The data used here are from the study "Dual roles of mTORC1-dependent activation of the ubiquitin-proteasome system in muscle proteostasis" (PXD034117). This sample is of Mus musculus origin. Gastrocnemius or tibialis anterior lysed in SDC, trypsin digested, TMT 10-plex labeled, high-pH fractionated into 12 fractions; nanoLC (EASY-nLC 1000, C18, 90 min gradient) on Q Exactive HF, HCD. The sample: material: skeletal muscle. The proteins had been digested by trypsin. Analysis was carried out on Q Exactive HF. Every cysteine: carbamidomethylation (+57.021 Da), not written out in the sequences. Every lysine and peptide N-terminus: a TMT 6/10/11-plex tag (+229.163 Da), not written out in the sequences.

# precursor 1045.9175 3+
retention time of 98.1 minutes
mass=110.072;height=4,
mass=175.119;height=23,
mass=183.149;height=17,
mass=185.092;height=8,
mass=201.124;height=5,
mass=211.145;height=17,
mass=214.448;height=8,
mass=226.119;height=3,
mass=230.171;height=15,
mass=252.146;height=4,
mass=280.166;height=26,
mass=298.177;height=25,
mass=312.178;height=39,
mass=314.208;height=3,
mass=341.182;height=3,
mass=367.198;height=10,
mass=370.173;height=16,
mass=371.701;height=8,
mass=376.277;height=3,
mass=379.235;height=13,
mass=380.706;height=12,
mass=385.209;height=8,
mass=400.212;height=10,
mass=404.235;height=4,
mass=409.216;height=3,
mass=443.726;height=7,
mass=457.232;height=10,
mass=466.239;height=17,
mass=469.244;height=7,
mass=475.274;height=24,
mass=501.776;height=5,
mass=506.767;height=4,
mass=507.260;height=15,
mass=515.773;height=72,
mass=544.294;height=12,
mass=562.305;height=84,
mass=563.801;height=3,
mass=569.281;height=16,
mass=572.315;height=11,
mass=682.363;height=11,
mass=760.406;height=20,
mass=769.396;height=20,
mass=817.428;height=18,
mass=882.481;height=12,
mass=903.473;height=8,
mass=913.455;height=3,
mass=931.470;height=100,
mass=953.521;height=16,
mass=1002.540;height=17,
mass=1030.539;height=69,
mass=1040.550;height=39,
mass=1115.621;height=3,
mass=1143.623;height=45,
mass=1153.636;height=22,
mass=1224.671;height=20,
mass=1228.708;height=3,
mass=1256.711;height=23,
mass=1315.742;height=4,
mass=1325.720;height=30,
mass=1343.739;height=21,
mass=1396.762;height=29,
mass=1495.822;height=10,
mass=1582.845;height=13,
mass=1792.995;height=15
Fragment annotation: b8 at 931.470, b4 at 562.305, b9 at 1030.539, b10 at 1143.623, y2 at 312.178, y10 at 1040.550, y13 at 1325.720, y14 at 1396.762, LSP-H2O internal at 280.166, LSP internal at 298.177, b3 at 475.274, b11 at 1256.711, y1 at 175.119, y11 at 1153.636, b12 at 1343.739, y12 at 1224.671, y7 at 769.396, b6 at 760.406, b7 at 817.428, PL internal at 211.145, PL-CO internal at 183.149, a9 at 1002.540, PTGN internal at 370.173, y9 at 953.521, y5 at 569.281, intact tag at 230.171, y18 at 1792.995, y16 at 1582.845, b4-H2O at 544.294, y8 at 882.481, y6 at 682.363, y15 at 1495.822, SPLS internal at 385.209, SP internal at 185.092, a8 at 903.473, PTGNV internal at 469.244, LS internal at 201.124, a12 at 1315.742, immonium H at 110.072, b2 at 404.235, a11 at 1228.708, b8-H2O at 913.455, a10 at 1115.621, LLS internal at 314.208
Candidates:
1) SSASPTGNVLLSPLSVATALSALSLGAEHR (secure, 99%)
Intensity explained: 81% | Backbone bonds with an ion: 24 of 29 | Order not fixed by the main ion series: S1-S2, P5-T6, P13-L14, G26-E28